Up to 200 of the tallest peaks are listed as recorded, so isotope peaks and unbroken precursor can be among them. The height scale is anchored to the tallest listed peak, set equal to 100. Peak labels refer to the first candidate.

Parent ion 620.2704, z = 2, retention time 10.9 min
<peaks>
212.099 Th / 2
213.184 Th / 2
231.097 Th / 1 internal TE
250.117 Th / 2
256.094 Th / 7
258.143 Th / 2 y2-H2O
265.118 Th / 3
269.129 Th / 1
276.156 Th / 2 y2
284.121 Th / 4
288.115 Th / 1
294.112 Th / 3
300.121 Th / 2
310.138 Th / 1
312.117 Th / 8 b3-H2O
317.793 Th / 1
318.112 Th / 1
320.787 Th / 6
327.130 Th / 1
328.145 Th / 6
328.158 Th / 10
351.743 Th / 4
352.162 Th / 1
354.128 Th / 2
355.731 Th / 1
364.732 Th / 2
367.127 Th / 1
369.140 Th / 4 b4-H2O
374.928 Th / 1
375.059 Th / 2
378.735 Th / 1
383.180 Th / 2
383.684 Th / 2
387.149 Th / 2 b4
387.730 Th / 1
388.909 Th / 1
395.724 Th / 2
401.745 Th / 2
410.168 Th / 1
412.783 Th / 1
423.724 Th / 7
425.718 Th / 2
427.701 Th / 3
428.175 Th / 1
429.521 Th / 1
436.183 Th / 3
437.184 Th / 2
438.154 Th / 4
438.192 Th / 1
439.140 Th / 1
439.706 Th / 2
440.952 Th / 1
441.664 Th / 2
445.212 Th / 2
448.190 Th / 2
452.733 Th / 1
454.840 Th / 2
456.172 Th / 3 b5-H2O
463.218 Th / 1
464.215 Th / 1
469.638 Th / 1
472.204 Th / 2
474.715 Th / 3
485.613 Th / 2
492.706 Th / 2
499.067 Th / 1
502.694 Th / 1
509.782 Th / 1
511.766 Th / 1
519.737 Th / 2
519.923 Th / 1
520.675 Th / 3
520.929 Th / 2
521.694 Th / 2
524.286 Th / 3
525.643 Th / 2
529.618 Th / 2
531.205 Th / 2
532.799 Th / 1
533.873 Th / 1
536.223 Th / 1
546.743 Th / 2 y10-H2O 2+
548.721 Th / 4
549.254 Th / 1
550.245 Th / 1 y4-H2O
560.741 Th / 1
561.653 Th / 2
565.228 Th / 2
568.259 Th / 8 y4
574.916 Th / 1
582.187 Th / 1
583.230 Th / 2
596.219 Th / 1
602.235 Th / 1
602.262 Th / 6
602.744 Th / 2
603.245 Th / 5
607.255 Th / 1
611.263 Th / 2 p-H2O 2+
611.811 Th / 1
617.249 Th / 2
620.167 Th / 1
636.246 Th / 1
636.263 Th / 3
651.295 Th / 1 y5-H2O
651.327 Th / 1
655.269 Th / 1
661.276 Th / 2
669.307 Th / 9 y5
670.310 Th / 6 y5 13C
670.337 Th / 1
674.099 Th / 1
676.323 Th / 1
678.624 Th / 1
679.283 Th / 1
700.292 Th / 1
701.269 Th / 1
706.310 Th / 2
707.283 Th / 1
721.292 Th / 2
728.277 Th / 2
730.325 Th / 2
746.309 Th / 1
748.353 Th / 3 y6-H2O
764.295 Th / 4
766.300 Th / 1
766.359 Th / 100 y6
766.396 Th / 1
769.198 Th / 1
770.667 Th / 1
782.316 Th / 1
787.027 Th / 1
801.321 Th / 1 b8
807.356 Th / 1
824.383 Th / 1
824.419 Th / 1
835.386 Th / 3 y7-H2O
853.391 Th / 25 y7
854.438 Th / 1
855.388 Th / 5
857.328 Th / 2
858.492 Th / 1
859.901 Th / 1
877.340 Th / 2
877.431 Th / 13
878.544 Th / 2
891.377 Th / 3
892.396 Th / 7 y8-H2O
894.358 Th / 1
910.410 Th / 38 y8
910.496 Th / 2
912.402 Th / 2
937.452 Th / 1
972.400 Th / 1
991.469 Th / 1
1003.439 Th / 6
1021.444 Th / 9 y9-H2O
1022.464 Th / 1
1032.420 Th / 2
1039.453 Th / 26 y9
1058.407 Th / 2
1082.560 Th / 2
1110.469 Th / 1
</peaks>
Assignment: EAEGSPTEYEK, probability 99%
Calculated mass: 1238.5303 Da
Precursor mass error: -3.2 ppm
Explained intensity: 49%
Bonds covered: 8 of 10
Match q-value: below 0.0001
From protein: Nuclear autoantigenic sperm protein (NASP, Q2T9P4)
Location: 616-626
Taxon: Bos taurus
Precursor neutral mass: 1238.526 Da
Order not shown by the fragments: E1-A2, E10-K11

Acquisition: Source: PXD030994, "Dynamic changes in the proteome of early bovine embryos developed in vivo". The specimen is from Bos taurus. Proteins were cut into peptides with trypsin. Which instrument? timsTOF Pro.